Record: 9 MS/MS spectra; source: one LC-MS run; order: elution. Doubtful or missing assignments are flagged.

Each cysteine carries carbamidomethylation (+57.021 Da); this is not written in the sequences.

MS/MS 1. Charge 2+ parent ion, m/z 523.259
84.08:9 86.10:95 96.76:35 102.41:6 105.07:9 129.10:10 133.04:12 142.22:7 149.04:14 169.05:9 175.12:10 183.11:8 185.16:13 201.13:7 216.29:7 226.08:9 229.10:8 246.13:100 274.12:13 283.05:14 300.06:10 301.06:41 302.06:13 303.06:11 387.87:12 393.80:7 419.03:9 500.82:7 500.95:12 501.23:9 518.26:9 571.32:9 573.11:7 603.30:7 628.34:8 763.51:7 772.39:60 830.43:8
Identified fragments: 175.12 -> y(1) | 571.32 -> y(5) | 628.34 -> y(6) | 772.39 -> y(8) | 274.12 -> b(2) | 133.04 -> a(1) | 246.13 -> a(2) | 86.10 -> immonium L/I
Candidates:
1. CLGSGPGLER (prob. 90%)
Protein match: Calponin-homology (CH) domain-containing protein (TRIADDRAFT_62084, B3SCS9) | Observed mass: 1044.503 Da

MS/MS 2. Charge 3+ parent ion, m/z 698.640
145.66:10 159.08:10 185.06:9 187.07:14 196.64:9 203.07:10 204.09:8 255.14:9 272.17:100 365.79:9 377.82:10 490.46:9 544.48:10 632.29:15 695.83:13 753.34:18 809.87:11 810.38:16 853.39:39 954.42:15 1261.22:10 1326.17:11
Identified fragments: 272.17 -> y(2) | 695.83 -> y(11)^2+ | 753.34 -> y(12)^2+ | 809.87 -> y(13)^2+ | 853.39 -> y(14)^2+ | 954.42 -> y(16)^2+ | 187.07 -> b(2) | 255.14 -> y(2)-NH3 | 159.08 -> a(2) | 185.06 -> int. DS-H2O | 203.07 -> int. DS
Candidates:
1. ADDSSLDQETSRDCIEPR (prob. 90%)
Protein match: U5 small nuclear ribonucleoprotein 200 kDa helicase (TRIADDRAFT_51100, B3SBW2) | Observed mass: 2092.898 Da

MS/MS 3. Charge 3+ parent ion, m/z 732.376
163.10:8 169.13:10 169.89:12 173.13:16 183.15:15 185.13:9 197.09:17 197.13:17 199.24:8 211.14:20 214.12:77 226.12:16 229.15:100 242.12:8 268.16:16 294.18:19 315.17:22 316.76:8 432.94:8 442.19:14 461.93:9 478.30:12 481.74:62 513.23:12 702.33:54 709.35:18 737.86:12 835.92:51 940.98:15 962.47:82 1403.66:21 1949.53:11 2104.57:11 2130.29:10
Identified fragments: 962.47 -> y(9) | 481.74 -> y(9)^2+ | 1403.66 -> y(13) | 702.33 -> y(13)^2+ | 737.86 -> y(14)^2+ | 835.92 -> y(16)^2+ | 940.98 -> y(18)^2+ | 214.12 -> b(2) | 315.17 -> b(3) | 197.09 -> b(2)-NH3 | 169.13 -> int. PV-CO | 183.15 -> int. PL-CO | 197.13 -> int. PV | 211.14 -> int. PL | 226.12 -> int. PQ | 268.16 -> int. PVA | 442.19 -> int. PQTD | 478.30 -> int. PLPVA
Candidates:
1. VNTPLPVAPQTDPGCSTGQKK (prob. 90%)
Protein match: MAM domain-containing protein (TRIADDRAFT_59475, B3S5U1) | Observed mass: 2194.106 Da

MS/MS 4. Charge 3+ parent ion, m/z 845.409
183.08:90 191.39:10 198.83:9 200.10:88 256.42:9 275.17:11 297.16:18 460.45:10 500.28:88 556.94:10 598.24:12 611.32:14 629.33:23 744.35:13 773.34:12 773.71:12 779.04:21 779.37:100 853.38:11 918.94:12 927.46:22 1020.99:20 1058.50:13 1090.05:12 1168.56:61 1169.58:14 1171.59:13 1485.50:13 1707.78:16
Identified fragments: 275.17 -> y(2) | 500.28 -> y(4) | 629.33 -> y(5) | 744.35 -> y(6) | 1058.50 -> y(9) | 1171.59 -> y(10) | 779.04 -> y(21)^3+ | 200.10 -> b(2) | 297.16 -> b(3) | 611.32 -> y(5)-H2O | 183.08 -> b(2)-NH3 | 598.24 -> int. PAQDAD
Candidates:
1. AQPAQDADNLTTHLSQVDEPQQK (prob. 90%)
Protein match: Polyadenylate-binding protein (TRIADDRAFT_27786, B3S125) | Observed mass: 2533.205 Da

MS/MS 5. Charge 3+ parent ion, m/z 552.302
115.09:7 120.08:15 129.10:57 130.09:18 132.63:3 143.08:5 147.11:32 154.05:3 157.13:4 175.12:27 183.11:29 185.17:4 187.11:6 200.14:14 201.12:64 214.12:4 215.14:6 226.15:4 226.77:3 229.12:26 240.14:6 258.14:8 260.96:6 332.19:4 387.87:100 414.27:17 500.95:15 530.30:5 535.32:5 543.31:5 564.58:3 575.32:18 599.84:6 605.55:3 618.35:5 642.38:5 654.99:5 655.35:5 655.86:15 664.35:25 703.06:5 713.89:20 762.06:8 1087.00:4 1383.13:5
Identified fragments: 147.11 -> y(1) | 414.27 -> y(4) | 543.31 -> y(5) | 642.38 -> y(6) | 535.32 -> y(10)^2+ | 599.84 -> y(11)^2+ | 664.35 -> y(12)^2+ | 713.89 -> y(13)^2+ | 229.12 -> b(2) | 129.10 -> y(1)-H2O | 130.09 -> y(1)-NH3 | 655.35 -> y(12)-H2O^2+ | 201.12 -> a(2)
Candidates:
1. EVVEEDLAKVEPAVK (prob. 99%)
Protein match: Dynein heavy chain, cytosolic (TRIADDRAFT_24890, B3RXD8) | Observed mass: 1653.884 Da

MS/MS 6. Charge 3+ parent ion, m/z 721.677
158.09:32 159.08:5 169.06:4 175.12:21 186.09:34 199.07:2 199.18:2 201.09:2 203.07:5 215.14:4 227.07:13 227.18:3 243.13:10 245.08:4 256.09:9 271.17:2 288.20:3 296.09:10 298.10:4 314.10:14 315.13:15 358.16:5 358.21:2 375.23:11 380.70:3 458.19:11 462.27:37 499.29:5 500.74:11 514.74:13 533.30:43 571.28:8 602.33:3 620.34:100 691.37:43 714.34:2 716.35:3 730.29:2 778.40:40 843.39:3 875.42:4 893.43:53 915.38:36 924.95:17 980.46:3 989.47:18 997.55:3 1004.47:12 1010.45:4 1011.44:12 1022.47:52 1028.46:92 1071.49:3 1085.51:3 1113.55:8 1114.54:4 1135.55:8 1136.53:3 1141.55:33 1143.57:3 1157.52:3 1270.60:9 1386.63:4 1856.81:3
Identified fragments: 1028.46 -> y(8) | 514.74 -> y(8)^2+ | 1141.55 -> y(9) | 571.28 -> y(9)^2+ | 199.07 -> b(2) | 875.42 -> b(8) | 1022.47 -> b(9) | 1135.55 -> b(10) | 1010.45 -> y(8)-H2O | 1011.44 -> y(8)-NH3 | 1270.60 -> y(10)-H2O | 1004.47 -> b(9)-H2O
Candidates:
1. [-17.0265]-QSSTLVFEFLSKCM[+15.9949]EMVK (prob. 30%)
2. [-17.0265]-QSSTLVFEFLSKCMEM[+15.9949]VK (prob. 30%)
3. something unlisted (prob. 40%)
Observed mass: 2162.009 Da

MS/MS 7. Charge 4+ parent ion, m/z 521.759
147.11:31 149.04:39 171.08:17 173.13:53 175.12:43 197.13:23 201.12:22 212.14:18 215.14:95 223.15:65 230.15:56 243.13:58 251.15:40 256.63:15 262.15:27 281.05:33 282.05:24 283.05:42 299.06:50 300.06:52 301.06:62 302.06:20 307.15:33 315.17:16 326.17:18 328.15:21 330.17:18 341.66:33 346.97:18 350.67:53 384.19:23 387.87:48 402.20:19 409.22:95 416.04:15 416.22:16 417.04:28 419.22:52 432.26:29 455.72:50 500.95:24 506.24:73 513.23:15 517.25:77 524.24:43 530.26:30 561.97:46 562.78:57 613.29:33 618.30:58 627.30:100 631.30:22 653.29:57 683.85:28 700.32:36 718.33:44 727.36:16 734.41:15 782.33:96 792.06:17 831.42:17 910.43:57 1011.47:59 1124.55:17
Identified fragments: 175.12 -> y(1) | 262.15 -> y(2) | 409.22 -> y(3) | 524.24 -> y(4) | 653.29 -> y(5) | 782.33 -> y(6) | 910.43 -> y(7) | 455.72 -> y(7)^2+ | 1011.47 -> y(8) | 506.24 -> y(8)^2+ | 1124.55 -> y(9) | 562.78 -> y(9)^2+ | 627.30 -> y(10)^2+ | 683.85 -> y(11)^2+ | 727.36 -> y(12)^2+ | 315.17 -> b(3) | 402.20 -> b(4) | 530.26 -> b(5) | 631.30 -> b(6) | 718.33 -> b(7) | 831.42 -> b(8) | 618.30 -> y(10)-H2O^2+ | 384.19 -> b(4)-H2O | 513.23 -> b(5)-NH3 | 256.63 -> b(5)-H2O^2+ | 613.29 -> b(6)-H2O | 307.15 -> b(6)-H2O^2+ | 700.32 -> b(7)-H2O | 350.67 -> b(7)-H2O^2+ | 517.25 -> precursor-H2O^4+ | 173.13 -> int. SL-CO | 197.13 -> int. IT-H2O | 201.12 -> int. SL | 212.14 -> int. TK-H2O | 215.14 -> int. IT | 230.15 -> int. TK | 243.13 -> int. LE | 330.17 -> int. SLE
Candidates:
1. KGESQTSLEITKEEDFSR (prob. 99%)
Protein match: T-complex protein 1 subunit gamma (TRIADDRAFT_50033, B3RS97) | Observed mass: 2083.007 Da

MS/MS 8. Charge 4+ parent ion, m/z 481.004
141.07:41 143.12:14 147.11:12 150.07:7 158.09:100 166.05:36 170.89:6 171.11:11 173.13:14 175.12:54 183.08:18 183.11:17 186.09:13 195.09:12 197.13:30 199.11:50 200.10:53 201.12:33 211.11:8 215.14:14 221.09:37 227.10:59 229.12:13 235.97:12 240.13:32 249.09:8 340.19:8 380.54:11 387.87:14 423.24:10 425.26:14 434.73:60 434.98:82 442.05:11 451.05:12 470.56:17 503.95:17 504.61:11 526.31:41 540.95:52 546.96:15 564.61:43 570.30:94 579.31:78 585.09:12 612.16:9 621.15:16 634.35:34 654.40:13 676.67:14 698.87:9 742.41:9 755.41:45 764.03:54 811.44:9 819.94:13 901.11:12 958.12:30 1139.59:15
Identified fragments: 175.12 -> y(1) | 425.26 -> y(3) | 526.31 -> y(4) | 654.40 -> y(5) | 1139.59 -> y(9) | 570.30 -> y(9)^2+ | 380.54 -> y(9)^3+ | 634.35 -> y(10)^2+ | 423.24 -> y(10)^3+ | 698.87 -> y(11)^2+ | 755.41 -> y(12)^2+ | 503.95 -> y(12)^3+ | 819.94 -> y(13)^2+ | 546.96 -> y(13)^3+ | 579.31 -> y(14)^3+ | 434.73 -> y(14)^4+ | 186.09 -> b(2) | 811.44 -> y(13)-NH3^2+ | 158.09 -> a(2) | 340.19 -> int. PEL | 434.98 -> y(14)^4+ isotope
Candidates:
1. NAPELEKPECVKTHLR (prob. 99%)
Protein match: 40S ribosomal protein S15 (TRIADDRAFT_35692, B3RSP2) | Observed mass: 1919.987 Da

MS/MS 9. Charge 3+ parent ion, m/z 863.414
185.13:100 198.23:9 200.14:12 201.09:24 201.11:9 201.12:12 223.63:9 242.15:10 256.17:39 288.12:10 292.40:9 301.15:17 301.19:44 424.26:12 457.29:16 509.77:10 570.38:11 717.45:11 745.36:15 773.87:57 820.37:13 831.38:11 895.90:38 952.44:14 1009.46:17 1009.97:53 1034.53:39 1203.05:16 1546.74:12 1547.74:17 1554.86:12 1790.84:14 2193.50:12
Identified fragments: 301.19 -> y(3) | 457.29 -> y(4) | 570.38 -> y(5) | 717.45 -> y(6) | 1034.53 -> y(9) | 745.36 -> y(13)^2+ | 1546.74 -> y(14) | 773.87 -> y(14)^2+ | 831.38 -> y(15)^2+ | 895.90 -> y(16)^2+ | 952.44 -> y(17)^2+ | 1009.46 -> y(18)^2+ | 185.13 -> b(2) | 256.17 -> b(3) | 201.09 -> int. AE | 288.12 -> int. AES | 301.15 -> int. SVN | 1547.74 -> y(14) isotope
Candidates:
1. ALAESVNIEDGPNEDGEMFLRPGK (prob. 99%)
Protein match: Cytochrome c1, heme protein, mitochondrial (TRIADDRAFT_37081, B3RJF4) | Observed mass: 2587.220 Da

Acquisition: Material from Trichoplax sp. H2 was analysed. Recorded for this sample: material: whole animals. Cleavage enzyme: trypsin. MS/MS on Q Exactive, fragmentation by HCD.